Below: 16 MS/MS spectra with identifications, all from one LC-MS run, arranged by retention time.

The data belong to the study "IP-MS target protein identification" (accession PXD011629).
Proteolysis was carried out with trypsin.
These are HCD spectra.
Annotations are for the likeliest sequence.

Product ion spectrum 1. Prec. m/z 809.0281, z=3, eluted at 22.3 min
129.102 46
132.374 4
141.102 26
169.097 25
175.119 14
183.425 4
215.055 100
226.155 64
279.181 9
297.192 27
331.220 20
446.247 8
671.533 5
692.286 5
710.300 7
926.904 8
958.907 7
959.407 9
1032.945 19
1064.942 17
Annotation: 175.119 y1 +R, 331.220 y2 +R, 446.247 y3 +D, 958.907 y20^2, 1064.942 y22^2 +PD, 169.097 b2 +AP, 297.192 b3 +K, 710.300 y13-18^2, 926.904 y20-64^2, 1032.945 y22-64^2, 279.181 b3-18, 141.102 a2, 959.407 y20^2 iso1
Assignment: APKPDGPGGGPGGSHM(ox)GGNYGDDRR (prob. 0.90)

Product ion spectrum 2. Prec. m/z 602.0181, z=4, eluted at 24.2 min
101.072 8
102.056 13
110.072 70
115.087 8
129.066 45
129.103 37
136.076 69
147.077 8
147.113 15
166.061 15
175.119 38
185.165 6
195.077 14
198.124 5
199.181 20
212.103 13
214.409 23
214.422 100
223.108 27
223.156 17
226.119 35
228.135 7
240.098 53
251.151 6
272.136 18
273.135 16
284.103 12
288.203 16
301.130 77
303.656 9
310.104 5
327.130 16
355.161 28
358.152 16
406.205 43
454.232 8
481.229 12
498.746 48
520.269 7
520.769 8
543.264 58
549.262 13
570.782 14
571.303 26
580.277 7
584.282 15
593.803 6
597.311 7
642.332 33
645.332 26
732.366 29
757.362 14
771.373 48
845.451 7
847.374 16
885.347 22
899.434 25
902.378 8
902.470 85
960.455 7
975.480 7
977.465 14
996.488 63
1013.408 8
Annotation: 175.119 y1 +R, 406.205 y4 +GSS, 543.264 y5 +H, 272.136 y5^2, 642.332 y6 +V, 771.373 y7 +E, 899.434 y8 +Q, 996.488 y9 +P, 498.746 y9^2, 580.277 y10^2 +Y, 240.098 b2-18, 327.130 b3-18, 885.347 b8-18, 1013.408 b9-18, 102.056 a1, 198.124 PQ-28 internal, 226.119 PQ internal, 273.135 YH-28 internal, 301.130 YH internal, 355.161 PQE internal, 358.152 YHG internal, 454.232 PQEV internal, 101.072 immonium Q, 110.072 immonium H, 136.076 immonium Y
Assignment: EQSSYHGNQQSYPQEVHGSSR (prob. 0.90)

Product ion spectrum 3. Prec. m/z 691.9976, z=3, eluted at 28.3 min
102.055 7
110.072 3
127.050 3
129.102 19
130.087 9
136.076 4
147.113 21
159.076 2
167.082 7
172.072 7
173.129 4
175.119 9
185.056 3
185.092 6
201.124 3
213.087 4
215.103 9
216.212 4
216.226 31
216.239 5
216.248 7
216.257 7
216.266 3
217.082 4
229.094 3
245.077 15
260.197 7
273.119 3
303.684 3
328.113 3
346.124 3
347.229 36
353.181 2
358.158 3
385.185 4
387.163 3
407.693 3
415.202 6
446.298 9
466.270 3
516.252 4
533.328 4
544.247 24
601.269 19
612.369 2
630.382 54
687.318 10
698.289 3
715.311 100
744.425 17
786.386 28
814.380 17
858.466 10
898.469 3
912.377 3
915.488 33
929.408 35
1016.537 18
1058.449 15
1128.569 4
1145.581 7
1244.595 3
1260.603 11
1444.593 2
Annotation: 147.113 y1 +K, 260.197 y2 +L, 347.229 y3 +S, 446.298 y4 +V, 533.328 y5 +S, 630.382 y6 +P, 744.425 y7 +N, 858.466 y8 +N, 915.488 y9 +G, 1016.537 y10 +T, 1145.581 y11 +E, 1260.603 y12 +D, 415.202 b5, 544.247 b6 +E, 601.269 b7 +G, 715.311 b8 +N, 358.158 b8^2, 814.380 b9 +V, 407.693 b9^2, 929.408 b10 +D, 1058.449 b11 +E, 1444.593 b15, 129.102 y1-18, 130.087 y1-17, 612.369 y6-18, 898.469 y9-17, 698.289 b8-17, 912.377 b10-17, 516.252 a6, 687.318 a8, 786.386 a9, 159.076 TG internal, 167.082 PS-18 internal, 172.072 GN internal, 173.129 SL-28 internal, 185.092 PS internal, 201.124 SL internal, 215.103 VD internal, 217.082 DE-28 internal, 229.094 NN internal, 245.077 DE internal, 273.119 TGN internal, 328.113 DET-18 internal, 346.124 DET internal, 387.163 TGNN internal, 102.055 immonium E
Assignment: SRGGGEGNVDETGNNPSVSLK (prob. 0.99)

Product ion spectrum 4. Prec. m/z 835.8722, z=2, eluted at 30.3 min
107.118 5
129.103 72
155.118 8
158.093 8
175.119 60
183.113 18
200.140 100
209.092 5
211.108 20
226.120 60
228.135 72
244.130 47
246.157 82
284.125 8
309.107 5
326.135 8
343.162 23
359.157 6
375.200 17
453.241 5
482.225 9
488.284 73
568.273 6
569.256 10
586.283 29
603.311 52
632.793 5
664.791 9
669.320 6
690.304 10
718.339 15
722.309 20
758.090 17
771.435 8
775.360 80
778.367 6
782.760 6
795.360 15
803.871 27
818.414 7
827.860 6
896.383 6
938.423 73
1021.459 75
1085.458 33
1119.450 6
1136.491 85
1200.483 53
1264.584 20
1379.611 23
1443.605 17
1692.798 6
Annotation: 175.119 y1 +R, 246.157 y2 +A, 375.200 y3 +E, 488.284 y4 +L, 603.311 y5 +D, 718.339 y6 +D, 775.360 y7 +G, 938.423 y8 +Y, 1085.458 y9 +M(ox), 1200.483 y10 +D, 664.791 y11^2 +K, 1443.605 y12 +D, 722.309 y12^2, 228.135 b2 +NL, 343.162 b3 +D, 586.283 b5 +KD, 896.383 b7 +M(ox)Y, 158.093 y1-17, 1021.459 y9-64, 1136.491 y10-64, 1264.584 y11-64, 632.793 y11-64^2, 1379.611 y12-64, 211.108 b2-17, 326.135 b3-17, 568.273 b5-18, 569.256 b5-17, 669.320 b6-64, 200.140 a2, 803.871 parent-64^2, 244.130 DK internal, 359.157 DKD internal
Assignment: NLDKDM(ox)YGDDLEAR (prob. 0.99)

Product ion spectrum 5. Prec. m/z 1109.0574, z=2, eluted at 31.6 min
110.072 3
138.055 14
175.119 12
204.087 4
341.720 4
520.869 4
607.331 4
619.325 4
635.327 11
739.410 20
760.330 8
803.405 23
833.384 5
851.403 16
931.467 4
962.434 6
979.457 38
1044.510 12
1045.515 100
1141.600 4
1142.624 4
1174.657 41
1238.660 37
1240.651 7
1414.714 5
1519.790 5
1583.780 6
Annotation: 175.119 y1 +R, 619.325 y5, 803.405 y7 +PS, 931.467 y8 +Q, 1141.600 y10 +PL, 1238.660 y11 +P, 635.327 b5, 851.403 b7 +SE, 979.457 b8 +Q, 1414.714 b12, 739.410 y7-64, 1174.657 y11-64, 833.384 b7-18, 962.434 b8-17, 607.331 a5, 110.072 immonium H
Assignment: LQQQHSEQPPLQPSPVM(ox)TR (prob. 0.90)

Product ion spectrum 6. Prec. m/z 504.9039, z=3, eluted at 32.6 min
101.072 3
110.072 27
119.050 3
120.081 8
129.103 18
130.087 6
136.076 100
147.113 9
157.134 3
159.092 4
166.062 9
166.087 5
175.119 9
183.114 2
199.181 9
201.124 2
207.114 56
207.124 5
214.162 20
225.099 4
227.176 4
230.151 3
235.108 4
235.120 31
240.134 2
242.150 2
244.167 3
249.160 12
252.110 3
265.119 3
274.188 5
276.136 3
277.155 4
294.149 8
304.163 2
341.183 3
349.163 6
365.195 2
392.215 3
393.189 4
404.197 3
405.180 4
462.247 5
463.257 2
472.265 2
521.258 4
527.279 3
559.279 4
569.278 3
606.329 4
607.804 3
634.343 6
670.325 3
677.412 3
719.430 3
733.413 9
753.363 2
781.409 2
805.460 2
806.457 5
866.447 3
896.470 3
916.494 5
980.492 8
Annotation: 147.113 y1 +K, 294.149 y2 +M(ox), 569.278 y4 +FQ, 670.325 y5 +T, 235.108 b2 +AY, 129.103 y1-18, 130.087 y1-17, 230.151 y2-64, 276.136 y2-18, 404.197 y3-18, 405.180 y3-17, 606.329 y5-64, 753.363 y6-64, 866.447 y7-64, 980.492 y8-64, 207.114 a2, 304.163 a3, 207.124 PH-28 internal, 235.120 PH internal, 252.110 HN internal, 349.163 PHN internal, 365.195 HNL internal, 462.247 PHNL internal, 101.072 immonium Q, 110.072 immonium H, 120.081 immonium F, 136.076 immonium Y
Assignment: AYPHNLM(ox)TFQM(ox)K (prob. 0.90)

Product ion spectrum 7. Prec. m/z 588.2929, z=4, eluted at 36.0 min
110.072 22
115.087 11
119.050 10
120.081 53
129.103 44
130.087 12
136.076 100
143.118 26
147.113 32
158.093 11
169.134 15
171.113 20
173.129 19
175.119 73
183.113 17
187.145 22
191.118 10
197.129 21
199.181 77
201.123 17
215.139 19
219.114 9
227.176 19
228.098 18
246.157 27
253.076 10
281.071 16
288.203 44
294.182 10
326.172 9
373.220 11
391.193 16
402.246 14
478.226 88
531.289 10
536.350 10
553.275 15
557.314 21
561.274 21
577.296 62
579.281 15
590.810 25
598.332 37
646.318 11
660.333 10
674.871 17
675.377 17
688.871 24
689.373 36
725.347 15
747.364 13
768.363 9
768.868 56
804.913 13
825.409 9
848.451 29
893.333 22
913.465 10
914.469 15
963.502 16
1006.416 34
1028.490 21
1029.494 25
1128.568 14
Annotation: 175.119 y1 +R, 391.193 y3 +TD, 478.226 y4 +S, 577.296 y5 +V, 590.810 b11^2, 688.871 b13^2 +PV, 158.093 y1-17, 660.333 y6-64, 747.364 y7-64, 804.913 b15-18^2, 110.072 immonium H, 120.081 immonium F, 136.076 immonium Y, 689.373 b13^2 iso1
Assignment: KPVVTFQAHDGPVYSM(ox)VSTDR (prob. 0.90)

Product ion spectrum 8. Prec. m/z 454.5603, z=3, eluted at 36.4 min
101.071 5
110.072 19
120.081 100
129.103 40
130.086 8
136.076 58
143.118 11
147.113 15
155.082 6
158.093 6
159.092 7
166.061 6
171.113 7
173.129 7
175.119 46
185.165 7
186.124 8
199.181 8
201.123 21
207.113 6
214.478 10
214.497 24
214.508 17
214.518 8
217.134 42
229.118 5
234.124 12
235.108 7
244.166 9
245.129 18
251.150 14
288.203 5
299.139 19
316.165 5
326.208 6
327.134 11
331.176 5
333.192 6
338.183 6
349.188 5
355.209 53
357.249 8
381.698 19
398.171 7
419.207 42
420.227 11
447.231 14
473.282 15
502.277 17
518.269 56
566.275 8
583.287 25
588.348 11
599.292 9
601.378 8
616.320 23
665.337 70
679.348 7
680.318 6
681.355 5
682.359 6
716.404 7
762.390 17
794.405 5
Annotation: 175.119 y1 +R, 419.207 y3 +PM(ox), 566.275 y4 +F, 680.318 y5 +N, 186.124 b2 +GK, 349.188 b3 +Y, 583.287 b5 +YA, 682.359 b6 +V, 158.093 y1-17, 355.209 y3-64, 502.277 y4-64, 616.320 y5-64, 331.176 b3-18, 398.171 YYA internal, 120.081 immonium F, 136.076 immonium Y
Assignment: GKYYAVNFPM(ox)R (prob. 0.99)

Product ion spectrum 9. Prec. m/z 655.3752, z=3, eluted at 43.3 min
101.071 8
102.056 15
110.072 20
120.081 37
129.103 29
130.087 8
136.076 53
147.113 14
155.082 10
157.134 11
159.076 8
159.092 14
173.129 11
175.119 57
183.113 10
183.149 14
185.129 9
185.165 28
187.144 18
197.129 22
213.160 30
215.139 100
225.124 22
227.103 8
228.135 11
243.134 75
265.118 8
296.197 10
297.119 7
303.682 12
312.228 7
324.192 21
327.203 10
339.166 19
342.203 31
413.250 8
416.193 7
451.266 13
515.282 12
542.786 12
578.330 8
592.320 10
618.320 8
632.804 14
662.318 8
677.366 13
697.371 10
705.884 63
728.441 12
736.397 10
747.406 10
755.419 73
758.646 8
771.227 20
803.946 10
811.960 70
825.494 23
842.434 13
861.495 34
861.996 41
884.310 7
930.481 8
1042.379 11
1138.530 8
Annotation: 175.119 y1 +R, 451.266 y3 +YL, 677.366 y5 +PE, 542.786 y8^2 +HNR, 592.320 y9^2 +V, 705.884 y11^2 +VQ, 755.419 y12^2 +V, 811.960 y13^2 +L, 861.495 y14^2 +V, 243.134 b2 +EL, 342.203 b3 +V, 930.481 y7-17, 697.371 y11-17^2, 225.124 b2-18, 324.192 b3-18, 102.056 a1, 215.139 a2, 185.165 LV-28 internal, 213.160 LV internal, 227.103 PE internal, 228.135 VQ internal, 312.228 VLV internal, 327.203 VVQ internal, 101.071 immonium Q, 110.072 immonium H, 136.076 immonium Y, 861.996 y14^2 iso1
Assignment: ELVLVVQVHNRPEYLR (prob. 0.99)

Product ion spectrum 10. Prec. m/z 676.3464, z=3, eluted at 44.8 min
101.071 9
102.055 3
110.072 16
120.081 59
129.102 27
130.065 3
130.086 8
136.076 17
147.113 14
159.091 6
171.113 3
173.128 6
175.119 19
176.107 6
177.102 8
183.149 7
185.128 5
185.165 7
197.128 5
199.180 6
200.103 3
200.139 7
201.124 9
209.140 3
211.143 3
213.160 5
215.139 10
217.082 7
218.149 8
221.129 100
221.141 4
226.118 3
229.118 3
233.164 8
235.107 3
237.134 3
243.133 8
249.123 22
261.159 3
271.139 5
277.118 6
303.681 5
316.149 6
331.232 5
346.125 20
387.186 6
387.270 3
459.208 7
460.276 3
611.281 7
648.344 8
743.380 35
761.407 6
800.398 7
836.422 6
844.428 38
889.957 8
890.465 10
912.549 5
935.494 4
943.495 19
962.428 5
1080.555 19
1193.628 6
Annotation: 175.119 y1 +R, 743.380 y7, 844.428 y8 +T, 943.495 y9 +V, 1080.555 y10 +H, 1193.628 y11 +L, 889.957 y17^2, 249.123 b2 +TF, 221.129 a2, 173.128 VT-28 internal, 185.128 LA internal, 200.103 AQ internal, 201.124 VT internal, 209.140 HV-28 internal, 229.118 DL internal, 235.107 FS internal, 237.134 HV internal, 271.139 AAQ internal, 316.149 SDL internal, 387.186 SDLA internal, 101.071 immonium Q, 110.072 immonium H, 120.081 immonium F, 890.465 y17^2 iso1
Assignment: TFSDLAAQLHVTPGSAQQR (prob. 0.90)

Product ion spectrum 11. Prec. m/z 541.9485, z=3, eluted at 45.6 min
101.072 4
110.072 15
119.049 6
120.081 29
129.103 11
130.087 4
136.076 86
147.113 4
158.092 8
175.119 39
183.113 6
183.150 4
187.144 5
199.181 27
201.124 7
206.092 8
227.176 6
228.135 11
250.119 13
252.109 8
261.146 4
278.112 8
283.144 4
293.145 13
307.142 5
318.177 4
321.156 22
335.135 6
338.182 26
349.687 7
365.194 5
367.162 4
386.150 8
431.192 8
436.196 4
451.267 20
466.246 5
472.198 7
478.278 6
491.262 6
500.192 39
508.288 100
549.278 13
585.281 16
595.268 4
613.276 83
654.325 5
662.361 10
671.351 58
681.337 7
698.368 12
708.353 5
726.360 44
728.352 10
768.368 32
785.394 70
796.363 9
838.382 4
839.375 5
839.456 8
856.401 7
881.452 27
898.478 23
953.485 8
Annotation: 175.119 y1 +R, 338.182 y2 +Y, 451.267 y3 +L, 508.288 y4 +G, 671.351 y5 +Y, 785.394 y6 +N, 898.478 y7 +L, 386.150 b3 +M(ox)TH, 500.192 b4 +N, 613.276 b5 +L, 307.142 b5^2, 726.360 b6 +L, 953.485 b8 +LN, 158.092 y1-17, 321.156 y2-17, 491.262 y4-17, 654.325 y5-17, 768.368 y6-17, 881.452 y7-17, 436.196 b4-64, 549.278 b5-64, 595.268 b5-18, 662.361 b6-64, 708.353 b6-18, 472.198 a4, 585.281 a5, 698.368 a6, 199.181 LL-28 internal, 227.176 LL internal, 228.135 NL internal, 250.119 NY-28 internal, 252.109 HN internal, 278.112 NY internal, 335.135 NYG internal, 365.194 HNL internal, 478.278 HNLL internal, 110.072 immonium H, 136.076 immonium Y
Assignment: M(ox)THNLLLNYGLYR (prob. 0.99)

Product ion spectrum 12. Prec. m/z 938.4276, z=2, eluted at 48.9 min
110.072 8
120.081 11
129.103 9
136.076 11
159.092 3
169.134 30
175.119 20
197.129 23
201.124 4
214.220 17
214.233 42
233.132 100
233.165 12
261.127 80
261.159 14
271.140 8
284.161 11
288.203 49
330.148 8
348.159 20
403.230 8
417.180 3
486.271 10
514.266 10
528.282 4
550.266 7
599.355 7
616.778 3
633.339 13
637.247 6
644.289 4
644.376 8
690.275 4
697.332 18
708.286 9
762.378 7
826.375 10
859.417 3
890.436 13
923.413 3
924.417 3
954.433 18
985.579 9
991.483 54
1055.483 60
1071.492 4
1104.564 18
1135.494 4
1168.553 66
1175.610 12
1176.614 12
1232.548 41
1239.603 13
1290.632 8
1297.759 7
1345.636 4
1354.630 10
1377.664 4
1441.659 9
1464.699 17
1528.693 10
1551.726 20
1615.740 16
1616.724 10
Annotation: 175.119 y1 +R, 288.203 y2 +L, 403.230 y3 +D, 550.266 y4 +M(ox), 697.332 y5 +F, 826.375 y6 +E, 954.433 y7 +Q, 1055.483 y8 +T, 1239.603 y10 +AI, 1354.630 y11 +D, 1441.659 y12 +S, 1528.693 y13 +S, 261.127 b2 +M(ox)L, 348.159 b3 +S, 637.247 b6 +SSD, 708.286 b7 +A, 633.339 y5-64, 762.378 y6-64, 890.436 y7-64, 991.483 y8-64, 1104.564 y9-64, 1175.610 y10-64, 1290.632 y11-64, 1377.664 y12-64, 1464.699 y13-64, 1551.726 y14-64, 197.129 b2-64, 284.161 b3-64, 330.148 b3-18, 417.180 b4-18, 644.289 b7-64, 690.275 b7-18, 233.132 a2, 201.124 LS internal, 120.081 immonium F, 1176.614 y10-64 iso1
Assignment: M(ox)LSSSDAITQEFM(ox)DLR (prob. 0.99)
Likely also present: LFVGNLPPDITEEEM(ox)R, 2+, precursor 938.46. Ions: 261.159 b2, 644.376 b6, 923.413 y7, 1135.494 y9, 1232.548 y10, 1345.636 y11

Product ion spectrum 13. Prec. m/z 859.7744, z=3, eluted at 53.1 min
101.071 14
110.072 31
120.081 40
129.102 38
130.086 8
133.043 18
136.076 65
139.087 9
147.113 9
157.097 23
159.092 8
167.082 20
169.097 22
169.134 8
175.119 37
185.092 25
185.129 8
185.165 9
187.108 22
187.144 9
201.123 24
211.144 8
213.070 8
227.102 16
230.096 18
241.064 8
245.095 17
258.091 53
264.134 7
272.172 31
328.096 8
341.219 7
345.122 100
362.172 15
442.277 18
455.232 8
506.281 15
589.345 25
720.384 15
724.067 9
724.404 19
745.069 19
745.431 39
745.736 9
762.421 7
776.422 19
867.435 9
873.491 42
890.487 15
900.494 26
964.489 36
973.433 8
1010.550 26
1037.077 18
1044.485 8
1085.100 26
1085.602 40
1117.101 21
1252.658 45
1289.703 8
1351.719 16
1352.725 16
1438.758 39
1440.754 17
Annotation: 175.119 y1 +R, 272.172 y2 +P, 442.277 y4 +GL, 589.345 y5 +F, 745.431 y7 +GV, 873.491 y8 +Q, 1010.550 y9 +H, 1252.658 y12 +GGQ, 1351.719 y13 +V, 1438.758 y14 +S, 776.422 y15^2 +I, 1117.101 y21^2, 745.069 y21^3, 258.091 b2 +C(cam)P, 345.122 b3 +S, 1085.100 y21-64^2, 133.043 a1, 230.096 a2, 129.102 VG-28 internal, 157.097 VG internal, 167.082 PS-18 internal, 169.097 SV-18 internal, 185.092 PS internal, 187.108 SV internal, 201.123 IS internal, 211.144 LP internal, 245.095 PM(ox) internal, 341.219 INL internal, 455.232 PPM(ox)I internal, 101.071 immonium Q, 110.072 immonium H, 120.081 immonium F, 1085.602 y21-64^2 iso1, 1352.725 y13 iso1
Assignment: C(cam)PSPPM(ox)INLISVGGQHQGVFGLPR (prob. 0.99)

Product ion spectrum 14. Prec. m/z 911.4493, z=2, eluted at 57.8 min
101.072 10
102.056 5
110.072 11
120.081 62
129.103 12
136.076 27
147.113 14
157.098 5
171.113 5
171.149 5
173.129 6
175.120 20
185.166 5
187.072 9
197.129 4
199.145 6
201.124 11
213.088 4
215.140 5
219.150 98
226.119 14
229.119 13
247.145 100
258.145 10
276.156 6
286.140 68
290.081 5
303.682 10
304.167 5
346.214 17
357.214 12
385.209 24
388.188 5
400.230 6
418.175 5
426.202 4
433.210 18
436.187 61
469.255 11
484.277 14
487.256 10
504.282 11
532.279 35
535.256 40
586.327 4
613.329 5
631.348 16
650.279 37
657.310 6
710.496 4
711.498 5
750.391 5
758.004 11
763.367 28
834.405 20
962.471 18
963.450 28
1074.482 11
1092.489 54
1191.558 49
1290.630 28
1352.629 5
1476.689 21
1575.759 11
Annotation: 147.113 y1 +K, 276.156 y2 +E, 436.187 y3 +C(cam), 535.256 y4 +V, 650.279 y5 +D, 763.367 y6 +L, 834.405 y7 +A, 963.450 y8 +E, 1092.489 y9 +E, 1191.558 y10 +V, 1290.630 y11 +V, 1476.689 y13 +GE, 1575.759 y14 +V, 247.145 b2 +VF, 346.214 b3 +V, 532.279 b5 +GE, 631.348 b6 +V, 129.103 y1-18, 258.145 y2-18, 418.175 y3-18, 1074.482 y9-18, 219.150 a2, 504.282 a5, 157.098 VG internal, 171.149 VV-28 internal, 187.072 GE internal, 199.145 VV internal, 201.124 EV-28 internal, 229.119 EV internal, 286.140 VGE internal, 290.081 C(cam)E internal, 304.167 FVG internal, 385.209 VGEV internal, 433.210 FVGE internal, 102.056 immonium E, 120.081 immonium F
Assignment: VFVGEVVEEALDVC(cam)EK (prob. 0.99)

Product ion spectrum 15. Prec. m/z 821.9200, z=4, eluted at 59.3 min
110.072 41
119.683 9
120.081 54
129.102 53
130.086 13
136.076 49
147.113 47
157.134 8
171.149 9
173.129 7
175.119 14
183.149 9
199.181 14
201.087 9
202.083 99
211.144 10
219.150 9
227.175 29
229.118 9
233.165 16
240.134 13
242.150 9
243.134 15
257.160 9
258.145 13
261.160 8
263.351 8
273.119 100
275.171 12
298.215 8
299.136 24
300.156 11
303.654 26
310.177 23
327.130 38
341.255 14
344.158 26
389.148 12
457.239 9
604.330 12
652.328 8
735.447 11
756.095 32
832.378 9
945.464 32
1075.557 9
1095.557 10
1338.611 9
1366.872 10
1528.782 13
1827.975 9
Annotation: 147.113 y1 +K, 275.171 y2 +Q, 604.330 y5 +SEI, 202.083 b2 +SN, 273.119 b3 +A, 344.158 b4 +A, 457.239 b5 +L, 129.102 y1-18, 130.086 y1-17, 257.160 y2-18, 258.145 y2-17, 327.130 b4-17, 1095.557 parent^3, 183.149 PI-28 internal, 199.181 LL-28 internal, 201.087 EA internal, 211.144 PI internal, 227.175 LL internal, 229.118 VE internal, 233.165 LF-28 internal, 242.150 IQ internal, 243.134 IE internal, 261.160 LF internal, 298.215 ALL internal, 300.156 VEA internal, 110.072 immonium H, 120.081 immonium F
Assignment: SNAALLFVEAFPIRDPNLHAIEM(ox)DSEIQK (prob. 0.90)

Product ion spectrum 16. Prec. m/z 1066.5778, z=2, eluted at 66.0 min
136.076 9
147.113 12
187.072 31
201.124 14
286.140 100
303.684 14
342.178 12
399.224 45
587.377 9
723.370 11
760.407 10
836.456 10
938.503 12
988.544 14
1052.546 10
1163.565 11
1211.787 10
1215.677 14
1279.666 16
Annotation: 147.113 y1 +K, 587.377 y5, 938.503 y8 +FGM(ox), 1052.546 y9 +N, 1279.666 y11 +VQ, 187.072 b2 +DA, 286.140 b3 +V, 399.224 b4 +L, 988.544 y9-64, 1215.677 y11-64, 723.370 b7-17, 836.456 b8-17, 342.178 LNN internal
Assignment: DAVLLNNIVQNFGM(ox)LDLVK (prob. 0.90)